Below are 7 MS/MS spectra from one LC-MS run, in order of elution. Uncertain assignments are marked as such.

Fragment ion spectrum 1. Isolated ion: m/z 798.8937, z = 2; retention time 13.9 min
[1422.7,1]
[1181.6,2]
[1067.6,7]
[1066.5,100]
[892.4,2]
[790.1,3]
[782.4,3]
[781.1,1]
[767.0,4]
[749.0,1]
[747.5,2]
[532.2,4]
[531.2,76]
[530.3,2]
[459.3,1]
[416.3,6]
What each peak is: 1066.5 y9, 1181.6 y10, 416.3 b2, 531.2 b3, 1422.7 b11, 790.1 precursor-H2O++, 532.2 b3 isotope, 1067.6 y9 isotope
Putative IDs:
#1 [TMT6plex]-ADDPPPQSQQER (prob. 0.90)
Precursor mass error: -0.9 ppm

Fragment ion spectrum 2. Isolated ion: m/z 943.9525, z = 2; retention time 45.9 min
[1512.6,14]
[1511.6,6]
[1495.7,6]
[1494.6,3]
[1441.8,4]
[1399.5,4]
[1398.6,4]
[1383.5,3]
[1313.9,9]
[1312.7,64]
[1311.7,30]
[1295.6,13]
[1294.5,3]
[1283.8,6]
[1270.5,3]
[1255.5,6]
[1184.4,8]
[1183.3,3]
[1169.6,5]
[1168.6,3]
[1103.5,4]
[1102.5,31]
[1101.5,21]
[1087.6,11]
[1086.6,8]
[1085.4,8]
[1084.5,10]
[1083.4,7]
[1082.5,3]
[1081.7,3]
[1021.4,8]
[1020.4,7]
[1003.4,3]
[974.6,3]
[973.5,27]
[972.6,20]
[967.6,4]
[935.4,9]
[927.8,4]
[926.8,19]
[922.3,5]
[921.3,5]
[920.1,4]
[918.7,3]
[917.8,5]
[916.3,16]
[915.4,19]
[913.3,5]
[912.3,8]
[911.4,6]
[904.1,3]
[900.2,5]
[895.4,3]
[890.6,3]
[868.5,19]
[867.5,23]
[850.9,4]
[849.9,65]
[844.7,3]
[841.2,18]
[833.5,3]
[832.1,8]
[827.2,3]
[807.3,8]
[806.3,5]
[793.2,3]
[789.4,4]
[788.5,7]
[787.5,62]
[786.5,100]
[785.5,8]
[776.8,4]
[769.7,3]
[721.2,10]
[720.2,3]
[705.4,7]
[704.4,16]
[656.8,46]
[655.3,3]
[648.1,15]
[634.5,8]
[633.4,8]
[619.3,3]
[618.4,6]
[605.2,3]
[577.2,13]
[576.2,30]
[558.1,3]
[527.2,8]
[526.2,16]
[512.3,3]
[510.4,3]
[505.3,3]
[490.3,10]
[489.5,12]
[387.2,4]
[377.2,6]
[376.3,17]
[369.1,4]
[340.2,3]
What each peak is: 376.3 y1, 489.5 y2, 618.4 y3, 786.5 y5, 972.6 y7, 1086.6 y8, 1311.7 y10, 656.8 y10++, 721.2 y11++, 576.2 b4, 915.4 b7, 1101.5 b9, 1398.6 b12, 1511.6 b13, 558.1 b4-H2O, 655.3 b5-H2O, 1083.4 b9-H2O, 1494.6 b13-NH3, 377.2 y1 isotope, 577.2 b4 isotope, 619.3 y3 isotope, 787.5 y5 isotope
Putative IDs:
#1 [Acetyl]-M[Oxidation]EQEPQNGEPAEIK[TMT6plex] (prob. 0.99)
Precursor mass error: -1.4 ppm

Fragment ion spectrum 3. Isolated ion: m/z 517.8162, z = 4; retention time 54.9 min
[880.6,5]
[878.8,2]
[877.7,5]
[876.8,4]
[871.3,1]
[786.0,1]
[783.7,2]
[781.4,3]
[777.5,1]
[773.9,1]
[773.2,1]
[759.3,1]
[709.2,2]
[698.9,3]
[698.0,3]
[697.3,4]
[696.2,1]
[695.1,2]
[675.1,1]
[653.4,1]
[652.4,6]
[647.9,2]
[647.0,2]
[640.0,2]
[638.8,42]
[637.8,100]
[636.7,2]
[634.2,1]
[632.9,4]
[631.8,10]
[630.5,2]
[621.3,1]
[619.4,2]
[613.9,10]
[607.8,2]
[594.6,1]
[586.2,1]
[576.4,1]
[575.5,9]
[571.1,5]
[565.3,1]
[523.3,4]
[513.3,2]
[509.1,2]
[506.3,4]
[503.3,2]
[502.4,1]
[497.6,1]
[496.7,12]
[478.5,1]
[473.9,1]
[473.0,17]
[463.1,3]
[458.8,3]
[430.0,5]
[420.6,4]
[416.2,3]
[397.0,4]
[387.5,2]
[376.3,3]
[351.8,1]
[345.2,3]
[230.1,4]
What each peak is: 376.3 y1, 523.3 y2, 652.4 y3, 781.4 y4, 880.6 y5, 619.4 y6++, 575.5 y8+++, 345.2 b1, 473.0 b6+++, 506.3 y2-NH3, 653.4 y3 isotope
Putative IDs:
#1 [TMT6plex]-DK[TMT6plex]EK[TMT6plex]VEEFK[TMT6plex] (prob. 0.99)
Precursor mass error: -1.5 ppm

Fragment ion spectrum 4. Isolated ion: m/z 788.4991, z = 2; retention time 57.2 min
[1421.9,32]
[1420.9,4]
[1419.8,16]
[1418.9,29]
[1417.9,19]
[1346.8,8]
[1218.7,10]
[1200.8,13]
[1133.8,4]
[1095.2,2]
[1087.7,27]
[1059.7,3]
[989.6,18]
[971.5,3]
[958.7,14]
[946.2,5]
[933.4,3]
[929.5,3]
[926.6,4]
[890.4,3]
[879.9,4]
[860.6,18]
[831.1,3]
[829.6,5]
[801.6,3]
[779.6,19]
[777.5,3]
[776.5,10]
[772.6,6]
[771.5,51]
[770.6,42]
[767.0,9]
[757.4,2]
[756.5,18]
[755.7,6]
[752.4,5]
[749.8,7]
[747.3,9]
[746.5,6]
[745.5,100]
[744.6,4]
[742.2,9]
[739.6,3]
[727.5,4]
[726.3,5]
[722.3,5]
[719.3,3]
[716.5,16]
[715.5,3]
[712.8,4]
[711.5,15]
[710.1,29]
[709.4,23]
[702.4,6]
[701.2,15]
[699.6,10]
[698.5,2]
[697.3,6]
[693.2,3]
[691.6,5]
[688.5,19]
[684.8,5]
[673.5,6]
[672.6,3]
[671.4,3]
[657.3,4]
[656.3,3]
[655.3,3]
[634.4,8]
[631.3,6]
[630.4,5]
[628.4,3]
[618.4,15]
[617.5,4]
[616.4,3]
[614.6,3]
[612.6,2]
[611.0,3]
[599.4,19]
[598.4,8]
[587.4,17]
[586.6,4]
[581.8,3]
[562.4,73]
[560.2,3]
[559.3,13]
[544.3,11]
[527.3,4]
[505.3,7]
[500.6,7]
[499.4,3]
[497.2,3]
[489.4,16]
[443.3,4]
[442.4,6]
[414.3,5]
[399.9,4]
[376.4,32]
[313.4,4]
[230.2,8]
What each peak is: 376.4 y1, 489.4 y2, 618.4 y3, 747.3 y4, 860.6 y5, 989.6 y6, 587.4 b1, 716.5 b2, 829.6 b3, 958.7 b4, 1087.7 b5, 1200.8 b6, 971.5 y6-H2O, 699.6 b2-NH3, 688.5 a2, 801.6 a3, 1059.7 a5, 779.6 precursor-H2O++
Putative IDs:
#1 [TMT6plex]-K[TMT6plex]ELEELK[TMT6plex] (prob. 0.45)
#2 [TMT6plex]-K[TMT6plex]EIEELK[TMT6plex] (prob. 0.30)
#3 [TMT6plex]-K[TMT6plex]ELEEIK[TMT6plex] (prob. 0.20)
Leucine and isoleucine cannot be told apart here.

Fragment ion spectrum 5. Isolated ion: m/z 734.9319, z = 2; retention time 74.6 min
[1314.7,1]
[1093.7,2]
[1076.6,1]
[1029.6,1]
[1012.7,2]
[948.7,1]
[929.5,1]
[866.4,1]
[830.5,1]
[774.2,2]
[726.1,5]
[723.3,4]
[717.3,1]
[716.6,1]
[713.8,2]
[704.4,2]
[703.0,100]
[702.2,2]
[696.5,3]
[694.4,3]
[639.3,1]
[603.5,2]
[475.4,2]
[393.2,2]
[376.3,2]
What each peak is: 376.3 y1, 475.4 y2, 866.4 b5, 726.1 precursor-H2O++
Putative IDs:
#1 [TMT6plex]-YM[Oxidation]VNLQVK[TMT6plex] (prob. 0.90)
Precursor mass error: -2.2 ppm

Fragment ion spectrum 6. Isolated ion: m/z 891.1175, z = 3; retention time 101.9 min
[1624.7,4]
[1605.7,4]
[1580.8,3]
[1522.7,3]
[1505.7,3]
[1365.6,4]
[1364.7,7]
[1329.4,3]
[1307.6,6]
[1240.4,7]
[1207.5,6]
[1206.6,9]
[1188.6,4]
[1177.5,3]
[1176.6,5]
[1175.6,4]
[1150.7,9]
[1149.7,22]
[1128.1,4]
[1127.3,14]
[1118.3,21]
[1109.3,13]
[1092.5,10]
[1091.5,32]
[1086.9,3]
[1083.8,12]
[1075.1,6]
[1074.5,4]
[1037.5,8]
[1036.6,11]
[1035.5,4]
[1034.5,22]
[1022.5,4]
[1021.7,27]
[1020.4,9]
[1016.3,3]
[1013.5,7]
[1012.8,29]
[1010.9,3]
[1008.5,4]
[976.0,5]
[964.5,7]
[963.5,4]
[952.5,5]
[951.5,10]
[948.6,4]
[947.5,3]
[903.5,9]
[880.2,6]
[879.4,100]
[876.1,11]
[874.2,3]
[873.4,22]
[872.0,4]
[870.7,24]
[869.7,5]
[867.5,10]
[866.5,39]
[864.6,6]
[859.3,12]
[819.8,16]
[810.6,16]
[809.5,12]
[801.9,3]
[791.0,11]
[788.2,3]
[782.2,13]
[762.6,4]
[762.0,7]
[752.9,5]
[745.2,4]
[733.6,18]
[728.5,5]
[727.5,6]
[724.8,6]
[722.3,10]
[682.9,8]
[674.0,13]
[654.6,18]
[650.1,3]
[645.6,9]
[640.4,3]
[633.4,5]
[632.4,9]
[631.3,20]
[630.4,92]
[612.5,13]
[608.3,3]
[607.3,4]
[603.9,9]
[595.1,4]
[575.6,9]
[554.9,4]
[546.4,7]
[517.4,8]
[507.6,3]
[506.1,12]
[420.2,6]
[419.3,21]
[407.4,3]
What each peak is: 419.3 y3, 607.3 y5, 722.3 y6, 809.5 y7, 866.5 y8, 1034.5 y10, 1091.5 y11, 1206.6 y12, 603.9 y12++, 1307.6 y13, 1522.7 y16, 762.0 y16++, 876.1 y18++, 1021.7 y21++, 517.4 b3, 630.4 b4, 727.5 b5, 1036.6 b8, 1149.7 b9, 575.6 b9++, 1580.8 b14, 791.0 b14++, 819.8 b15++, 1083.8 b21++, 1127.3 b22++, 1175.6 b23++, 1505.7 y16-NH3, 1012.8 y21-H2O++, 612.5 b4-H2O, 782.2 b14-H2O++, 810.6 b15-H2O++, 859.3 b16-H2O++, 1118.3 b22-H2O++, 654.6 y13++ or b11++, 674.0 b12-H2O++ or y14-H2O++, 682.9 y14++ or b12++, 733.6 b13++ or y15++, 903.5 b17++ or b7-H2O, 420.2 y3 isotope, 631.3 b4 isotope, 867.5 y8 isotope, 1035.5 y10 isotope, 1037.5 b8 isotope, 1092.5 y11 isotope, 1150.7 b9 isotope, 1207.5 y12 isotope
Putative IDs:
#1 [TMT6plex]-TVSLPPPDLGTGTDGPAGSDTSPFR (prob. 0.98)
Precursor mass error: -1.2 ppm

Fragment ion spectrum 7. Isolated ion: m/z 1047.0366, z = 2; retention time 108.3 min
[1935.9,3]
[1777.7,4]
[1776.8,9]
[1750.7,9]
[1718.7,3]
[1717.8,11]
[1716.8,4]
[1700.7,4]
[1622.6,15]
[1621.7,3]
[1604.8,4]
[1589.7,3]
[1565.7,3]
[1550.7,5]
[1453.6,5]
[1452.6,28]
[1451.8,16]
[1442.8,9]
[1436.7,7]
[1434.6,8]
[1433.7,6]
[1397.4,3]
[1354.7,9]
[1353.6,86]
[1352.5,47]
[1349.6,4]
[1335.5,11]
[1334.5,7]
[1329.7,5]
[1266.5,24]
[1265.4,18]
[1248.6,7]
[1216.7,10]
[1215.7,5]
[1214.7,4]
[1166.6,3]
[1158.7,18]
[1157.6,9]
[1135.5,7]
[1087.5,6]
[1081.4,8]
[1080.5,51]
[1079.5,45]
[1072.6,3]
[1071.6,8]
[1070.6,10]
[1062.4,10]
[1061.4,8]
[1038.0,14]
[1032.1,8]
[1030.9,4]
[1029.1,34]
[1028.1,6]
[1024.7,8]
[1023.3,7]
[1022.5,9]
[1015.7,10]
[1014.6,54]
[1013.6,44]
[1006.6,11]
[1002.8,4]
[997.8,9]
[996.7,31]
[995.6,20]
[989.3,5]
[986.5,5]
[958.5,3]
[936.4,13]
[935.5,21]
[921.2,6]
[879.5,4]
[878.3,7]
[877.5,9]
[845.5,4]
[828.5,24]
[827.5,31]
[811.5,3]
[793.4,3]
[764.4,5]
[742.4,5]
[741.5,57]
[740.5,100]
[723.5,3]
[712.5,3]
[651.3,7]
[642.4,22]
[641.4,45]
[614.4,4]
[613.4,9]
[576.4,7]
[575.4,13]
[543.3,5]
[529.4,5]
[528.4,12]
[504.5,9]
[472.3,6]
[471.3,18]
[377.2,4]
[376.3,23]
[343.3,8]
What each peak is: 651.3 y5, 764.4 y6, 877.5 y7, 1006.6 y8, 1135.5 y9, 1248.6 y10, 1349.6 y11, 1436.7 y12, 1550.7 y13, 1776.8 y15, 543.3 b3, 845.5 b6, 958.5 b7, 1087.5 b8, 1216.7 b9, 1329.7 b10, 1442.8 b11, 827.5 b6-H2O, 1070.6 b8-NH3, 1038.0 precursor-H2O++, 1071.6 b8-NH3 isotope, 1777.7 y15 isotope
Putative IDs:
#1 [TMT6plex]-SPENSTLEEILGQYQR (prob. 0.90)
Precursor mass error: -2.5 ppm

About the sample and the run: The sample was sourced from Homo sapiens. Sample details: fraction: 2. Proteins were cut into peptides with trypsin. Recorded with CID fragmentation (instrument: Orbitrap Fusion Lumos). The fragment scans are low resolution (about ±0.5 m/z).